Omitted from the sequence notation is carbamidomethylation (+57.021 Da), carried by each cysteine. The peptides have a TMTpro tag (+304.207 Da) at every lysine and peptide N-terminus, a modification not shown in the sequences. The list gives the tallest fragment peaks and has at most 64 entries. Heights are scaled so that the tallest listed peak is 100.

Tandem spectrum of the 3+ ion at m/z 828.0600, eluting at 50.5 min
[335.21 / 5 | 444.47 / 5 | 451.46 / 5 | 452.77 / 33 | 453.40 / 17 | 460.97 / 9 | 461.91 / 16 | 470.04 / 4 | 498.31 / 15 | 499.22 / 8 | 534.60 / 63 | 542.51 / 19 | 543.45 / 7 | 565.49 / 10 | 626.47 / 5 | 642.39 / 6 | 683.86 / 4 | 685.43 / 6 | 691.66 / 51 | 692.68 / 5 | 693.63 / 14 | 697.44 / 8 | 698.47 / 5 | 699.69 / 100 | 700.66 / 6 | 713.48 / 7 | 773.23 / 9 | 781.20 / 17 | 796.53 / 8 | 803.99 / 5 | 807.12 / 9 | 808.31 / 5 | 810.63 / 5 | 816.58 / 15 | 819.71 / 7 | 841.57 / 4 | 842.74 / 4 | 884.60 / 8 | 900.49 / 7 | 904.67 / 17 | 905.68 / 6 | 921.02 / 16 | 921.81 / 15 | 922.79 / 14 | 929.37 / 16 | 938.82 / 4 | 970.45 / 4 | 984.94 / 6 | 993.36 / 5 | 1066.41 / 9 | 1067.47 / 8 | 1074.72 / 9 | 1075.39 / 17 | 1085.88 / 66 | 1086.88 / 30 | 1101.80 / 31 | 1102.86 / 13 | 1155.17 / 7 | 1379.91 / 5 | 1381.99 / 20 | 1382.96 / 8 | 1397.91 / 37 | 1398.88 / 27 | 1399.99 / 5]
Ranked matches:
1. FIQQTYP(ox)SGGEEQAQYCR (confidence 65%)
2. anything else (confidence 35%)
Peaks accounted for:
335.21,y2 +CR
498.31,y3 +Y
626.47,y4 +Q
697.44,y5 +A
542.51,y8²⁺ +EEQ
1397.91,y12
699.69,y12²⁺
781.20,y13²⁺ +Y
452.77,b1 +F
565.49,b2 +I
693.63,b3 +Q
1085.88,b6 +QTY
929.37,b14²⁺
993.36,b15²⁺ +Q
1074.72,b16²⁺ +Y
904.67,b5-H2O
1381.99,b10-H2O
691.66,b10-H2O²⁺
884.60,b13-H2O²⁺
698.47,y5 M+1
1086.88,b6 M+1
1382.96,b10-H2O M+1
1398.88,y12 M+1

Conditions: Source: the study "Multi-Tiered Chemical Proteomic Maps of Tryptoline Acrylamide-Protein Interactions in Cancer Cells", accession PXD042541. Species of origin: Homo sapiens. The sample: strain: Ramos; material: cells. The protein sample was treated with trypsin for digestion. For these spectra the fragmentation method was CID. Fragment m/z values are accurate only to about 0.5.